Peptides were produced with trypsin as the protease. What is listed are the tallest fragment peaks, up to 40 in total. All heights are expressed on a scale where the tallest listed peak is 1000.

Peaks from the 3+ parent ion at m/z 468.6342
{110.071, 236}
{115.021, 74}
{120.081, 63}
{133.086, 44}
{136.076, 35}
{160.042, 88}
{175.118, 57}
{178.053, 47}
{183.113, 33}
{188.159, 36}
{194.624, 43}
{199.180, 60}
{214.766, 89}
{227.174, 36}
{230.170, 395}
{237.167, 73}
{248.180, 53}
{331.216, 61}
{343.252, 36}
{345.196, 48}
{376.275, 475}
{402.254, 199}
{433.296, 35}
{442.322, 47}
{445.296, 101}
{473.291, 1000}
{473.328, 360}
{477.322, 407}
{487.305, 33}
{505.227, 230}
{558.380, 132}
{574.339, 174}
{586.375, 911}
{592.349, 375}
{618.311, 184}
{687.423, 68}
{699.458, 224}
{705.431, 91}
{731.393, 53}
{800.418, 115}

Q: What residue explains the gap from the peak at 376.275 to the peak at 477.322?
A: Delta = 101.047; match: threonine (T) (residue mass 101.048).

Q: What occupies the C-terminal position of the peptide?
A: Lysine (K)

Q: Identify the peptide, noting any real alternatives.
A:
* [TMT6plex]-TAAILLDTK[TMT6plex]: near certain

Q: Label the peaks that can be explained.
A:
- b3, 473.291
- b4, 586.375
- y1, 376.275
- y2, 477.322
- cleaved tag, 230.170
- y3, 592.349
- b5, 699.458
- b2, 402.254
- y3-H2O, 574.339
- a4, 558.380
- a3, 445.296
- y4, 705.431
- y4-H2O, 687.423
- b1, 331.216
- int IL-CO, 199.180
- int IL, 227.174